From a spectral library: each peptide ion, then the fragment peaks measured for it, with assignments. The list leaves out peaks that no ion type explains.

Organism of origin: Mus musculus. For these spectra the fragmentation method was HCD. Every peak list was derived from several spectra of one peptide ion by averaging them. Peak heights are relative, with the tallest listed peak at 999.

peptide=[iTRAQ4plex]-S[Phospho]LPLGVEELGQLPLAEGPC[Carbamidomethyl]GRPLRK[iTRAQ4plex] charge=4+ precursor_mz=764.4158
102.055	194	immonium E
145.109	63	whole tag
183.149	143	int. LP-CO
186.087	94	int. GQ
211.144	92	int. LP
241.081	69	int. EE-H2O
259.092	130	int. EE
291.215	155	y1
299.170	76	int. LGQ
327.215	298	b2-H3PO4
532.303	133	y13+++
537.350	58	b4-H3PO4
592.843	231	y9++
594.367	63	b5-H3PO4
625.318	52	int. PLGVEE
635.330	92	b4
692.352	174	b5
692.883	126	y11++
693.366	61	b5 isotope
749.421	69	y12++
749.930	71	y12++ isotope
789.438	162	y13-NH3++
791.416	204	b6
797.952	999	y13++
822.480	62	b7-H3PO4
854.493	132	y14++
918.521	59	y15++
920.458	109	b7
947.033	309	y16++
951.530	107	b8-H3PO4
952.520	53	b8-H3PO4 isotope
1003.572	56	y17++
1004.081	106	y17++ isotope
1049.509	152	b8
Estimated probability: 99%

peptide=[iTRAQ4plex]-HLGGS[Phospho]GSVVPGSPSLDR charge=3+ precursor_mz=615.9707
127.087	51	int. PG-CO
155.081	187	int. PG
175.119	301	y1
185.092	47	int. SP
242.113	129	int. PGS
282.169	81	b1
294.161	54	y5++
318.172	62	b6-H3PO4++
328.671	103	y6-H2O++
361.689	60	b7-H3PO4++
395.252	87	b2
401.672	180	b7-H2O++
413.203	53	int. PSLD
414.714	173	y8++
490.262	64	y4
509.295	53	b4
570.287	43	y5-NH3
578.318	75	b5-H3PO4
587.315	288	y5
635.339	94	b6-H3PO4
674.346	118	y6
731.367	316	y7
802.335	187	b7-H2O
810.411	60	y8-H2O
811.398	54	y8-NH3
821.444	122	b8-H3PO4
828.420	999	y8
901.404	94	b8-H2O
920.511	94	b9-H3PO4
927.483	55	y9
Estimated probability: 95%

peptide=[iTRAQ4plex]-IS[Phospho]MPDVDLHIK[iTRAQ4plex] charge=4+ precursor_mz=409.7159
104.053	120	immonium M
110.072	541	immonium H
145.109	235	whole tag
185.092	115	int. PD-CO
187.108	223	int. DV-CO
213.087	367	int. PD
215.103	149	int. DV
223.155	102	int. LH-CO
230.198	53	a1
251.150	179	int. LH
258.193	63	b1
271.182	515	y3++
291.215	744	y1
312.154	47	int. PDV
327.215	748	b2-H3PO4
327.725	157	y4++
330.129	146	int. DVD
366.177	82	int. DLH
385.237	143	y5++
404.299	999	y2
425.192	55	b2
427.182	190	int. PDVD
434.772	124	y6++
458.255	379	b3-H3PO4
492.286	144	y7++
540.813	83	y8++
541.361	342	y3
654.441	110	y4
670.335	48	b5-H3PO4
769.469	108	y5
Estimated probability: 99%